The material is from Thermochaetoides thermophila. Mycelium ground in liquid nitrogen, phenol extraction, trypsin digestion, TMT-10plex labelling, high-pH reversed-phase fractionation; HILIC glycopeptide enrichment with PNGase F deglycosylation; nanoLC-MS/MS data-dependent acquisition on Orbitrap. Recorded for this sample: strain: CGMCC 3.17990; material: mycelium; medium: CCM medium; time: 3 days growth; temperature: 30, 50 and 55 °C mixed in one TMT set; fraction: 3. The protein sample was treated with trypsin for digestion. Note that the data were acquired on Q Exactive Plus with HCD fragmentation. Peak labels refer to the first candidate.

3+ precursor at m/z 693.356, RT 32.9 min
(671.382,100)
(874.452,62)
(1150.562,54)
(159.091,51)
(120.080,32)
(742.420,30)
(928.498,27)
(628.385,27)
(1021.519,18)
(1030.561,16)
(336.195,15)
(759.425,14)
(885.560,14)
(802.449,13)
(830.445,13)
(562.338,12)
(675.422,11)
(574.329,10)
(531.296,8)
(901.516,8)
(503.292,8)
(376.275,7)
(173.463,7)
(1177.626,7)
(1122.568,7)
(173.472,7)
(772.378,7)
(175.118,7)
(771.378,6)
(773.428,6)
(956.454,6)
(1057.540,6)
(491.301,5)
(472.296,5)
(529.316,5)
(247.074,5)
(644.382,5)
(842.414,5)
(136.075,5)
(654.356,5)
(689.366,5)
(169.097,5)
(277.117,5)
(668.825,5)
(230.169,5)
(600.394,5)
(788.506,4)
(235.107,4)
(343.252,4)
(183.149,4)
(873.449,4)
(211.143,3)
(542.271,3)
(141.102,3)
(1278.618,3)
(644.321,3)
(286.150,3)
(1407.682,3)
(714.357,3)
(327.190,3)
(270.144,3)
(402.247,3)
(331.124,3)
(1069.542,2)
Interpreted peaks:
mz,ion
175.118,y1
402.247,y3
503.292,y4
574.329,y5
671.382,y6
336.195,y6++
742.420,y7
928.498,y8
1057.540,y9
343.252,b1
472.296,b2
529.316,b3
628.385,b4
759.425,b5
874.452,b6
1021.519,b7
1150.562,b8
1407.682,b10
286.150,y2-NH3
654.356,y6-NH3
327.190,y6-H2O++
600.394,a4
1122.568,a8
141.102,internal AP-CO
169.097,internal AP
247.074,internal MD
270.144,internal PAT
277.117,internal FE
120.080,imm(F)
159.091,imm(W)
230.169,intact tag
Sequence: (tmt)-IEGVMDFEWAPATVQR (0.99)
Chemical formula: C91[13C]4H145N22[15N]O27S; Bonds covered: 14 of 15; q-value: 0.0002; Protein's organism: Chaetomium thermophilum; Observed mass: 2077.046 Da